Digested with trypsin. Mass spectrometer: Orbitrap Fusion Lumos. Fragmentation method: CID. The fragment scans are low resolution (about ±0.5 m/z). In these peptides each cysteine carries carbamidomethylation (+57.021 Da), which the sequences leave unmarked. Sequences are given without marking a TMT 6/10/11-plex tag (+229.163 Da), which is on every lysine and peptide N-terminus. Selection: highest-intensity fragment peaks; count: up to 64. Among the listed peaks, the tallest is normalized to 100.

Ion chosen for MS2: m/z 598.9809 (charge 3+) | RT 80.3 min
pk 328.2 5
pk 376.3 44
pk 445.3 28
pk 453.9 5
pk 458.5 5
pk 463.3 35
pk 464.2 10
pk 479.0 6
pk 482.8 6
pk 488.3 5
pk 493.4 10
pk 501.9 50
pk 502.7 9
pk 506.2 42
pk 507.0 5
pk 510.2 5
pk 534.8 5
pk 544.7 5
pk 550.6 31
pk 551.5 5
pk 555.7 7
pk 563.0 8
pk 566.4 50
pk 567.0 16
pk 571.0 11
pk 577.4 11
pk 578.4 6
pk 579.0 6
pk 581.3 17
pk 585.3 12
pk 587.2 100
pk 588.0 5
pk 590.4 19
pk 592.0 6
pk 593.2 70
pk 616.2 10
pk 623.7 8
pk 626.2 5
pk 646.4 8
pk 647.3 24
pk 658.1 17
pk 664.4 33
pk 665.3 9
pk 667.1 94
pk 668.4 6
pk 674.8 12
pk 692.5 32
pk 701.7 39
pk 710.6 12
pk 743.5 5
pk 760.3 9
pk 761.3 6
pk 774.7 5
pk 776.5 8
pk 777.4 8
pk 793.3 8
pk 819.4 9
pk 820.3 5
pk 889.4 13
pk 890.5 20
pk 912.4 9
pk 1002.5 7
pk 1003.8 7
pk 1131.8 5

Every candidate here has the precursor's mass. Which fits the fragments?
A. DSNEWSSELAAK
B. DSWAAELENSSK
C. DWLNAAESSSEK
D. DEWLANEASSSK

B
Count of matched b and y ions: 2 for A, 10 for B, 2 for C and 3 for D.

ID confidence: 99%
Fragment matches: 376.3 (y1), 463.3 (y2), 664.4 (y4), 793.3 (y5), 453.9 (y6^2+), 760.3 (b5), 889.4 (b6), 1002.5 (b7), 501.9 (b7^2+), 566.4 (b8^2+), 667.1 (b10^2+), 710.6 (b11^2+), 646.4 (y4-H2O), 647.3 (y4-NH3), 776.5 (y5-NH3), 590.4 (a3), 445.3 (b6^2+ or y2-H2O), 593.2 (parent-H2O^3+), 464.2 (y2 isotope), 665.3 (y4 isotope)